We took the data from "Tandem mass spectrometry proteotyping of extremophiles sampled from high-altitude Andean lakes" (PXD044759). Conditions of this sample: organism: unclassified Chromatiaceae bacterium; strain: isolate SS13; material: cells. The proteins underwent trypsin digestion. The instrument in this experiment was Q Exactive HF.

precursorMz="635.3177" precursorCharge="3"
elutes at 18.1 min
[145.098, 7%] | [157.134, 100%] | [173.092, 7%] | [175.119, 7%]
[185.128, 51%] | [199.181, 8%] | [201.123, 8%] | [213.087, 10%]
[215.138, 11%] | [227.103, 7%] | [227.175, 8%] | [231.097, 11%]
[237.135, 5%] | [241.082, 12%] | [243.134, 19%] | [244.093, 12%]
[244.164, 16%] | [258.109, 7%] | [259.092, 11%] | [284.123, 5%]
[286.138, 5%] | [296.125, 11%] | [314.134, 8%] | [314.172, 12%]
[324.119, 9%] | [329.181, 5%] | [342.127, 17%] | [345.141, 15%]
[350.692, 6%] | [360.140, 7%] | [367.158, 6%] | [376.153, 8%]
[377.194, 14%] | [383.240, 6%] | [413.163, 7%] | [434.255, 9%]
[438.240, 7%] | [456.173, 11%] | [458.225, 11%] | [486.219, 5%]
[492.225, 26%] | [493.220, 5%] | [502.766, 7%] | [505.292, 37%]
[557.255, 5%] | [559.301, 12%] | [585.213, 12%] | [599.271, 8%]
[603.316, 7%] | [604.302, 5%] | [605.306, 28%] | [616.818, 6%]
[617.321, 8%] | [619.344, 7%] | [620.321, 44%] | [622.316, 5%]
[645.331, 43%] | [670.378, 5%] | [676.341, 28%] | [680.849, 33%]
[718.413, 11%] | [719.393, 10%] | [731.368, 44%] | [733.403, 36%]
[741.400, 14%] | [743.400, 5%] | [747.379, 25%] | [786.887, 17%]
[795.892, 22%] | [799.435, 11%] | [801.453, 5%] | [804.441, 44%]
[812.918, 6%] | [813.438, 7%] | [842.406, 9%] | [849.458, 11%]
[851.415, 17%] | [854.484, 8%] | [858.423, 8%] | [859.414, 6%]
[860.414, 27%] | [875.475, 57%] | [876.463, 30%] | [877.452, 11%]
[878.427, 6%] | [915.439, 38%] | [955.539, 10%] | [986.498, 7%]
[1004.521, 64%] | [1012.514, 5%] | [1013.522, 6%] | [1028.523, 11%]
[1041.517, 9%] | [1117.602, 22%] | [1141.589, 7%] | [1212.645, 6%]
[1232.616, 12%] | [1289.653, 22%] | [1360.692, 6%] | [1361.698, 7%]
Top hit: ALEETAGDIEAAIDAMRK (99%)
Molecular formula: C79H134N22O30S; Precursor mass error: -2.3 ppm; Matched intensity: 60%; Bonds covered: 14 of 17; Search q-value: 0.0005; Neutral mass: 1902.931 Da; Order not shown by the fragments: A1-L2, M16-K18
What each peak is:
- internal TA-CO, 145.10
- a2, 157.13
- internal TA, 173.09
- b2, 185.13
- internal ET-H2O, 213.09
- internal LE-CO, 215.14
- internal ET, 231.10
- internal EE-H2O, 241.08
- internal LE, 243.13
- internal AGD, 244.09
- internal EE, 259.09
- internal GDI, 286.14
- b3, 314.17
- internal EET-H2O, 342.13
- internal TAGD, 345.14
- internal EET, 360.14
- y3, 434.26
- y8^2, 438.24
- y9^2, 502.77
- y4, 505.29
- y10^2, 559.30
- y11^2, 616.82
- y11^2 isotope, 617.32
- y5, 620.32
- y12^2, 645.33
- y13^2, 680.85
- y14^2, 731.37
- y6, 733.40
- y15-H2O^2, 786.89
- y15^2, 795.89
- y7, 804.44
- y16-H2O^2, 851.42
- y16^2, 860.41
- y8, 875.48
- y9-H2O, 986.50
- y9, 1004.52
- y10, 1117.60
- y12, 1289.65
- y13, 1360.69
- y13 isotope, 1361.70